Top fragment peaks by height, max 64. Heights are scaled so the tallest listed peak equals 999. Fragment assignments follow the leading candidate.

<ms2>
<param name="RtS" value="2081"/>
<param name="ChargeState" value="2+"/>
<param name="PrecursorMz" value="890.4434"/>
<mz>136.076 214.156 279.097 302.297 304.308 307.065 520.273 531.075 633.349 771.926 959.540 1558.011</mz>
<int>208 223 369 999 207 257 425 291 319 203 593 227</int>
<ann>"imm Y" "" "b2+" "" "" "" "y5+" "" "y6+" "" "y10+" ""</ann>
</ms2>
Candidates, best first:
* YDADENIGAVVITGSQK (good)
Mods: none | Theoretical neutral mass: 1778.8687 Da | Bonds covered: 4 of 16

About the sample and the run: Organisms in this study: Hordeum vulgare and Rhizopus arrhizus. Proteins were proteolysed with trypsin. For these measurements the instrument was Q Exactive HF and fragmentation was done by HCD.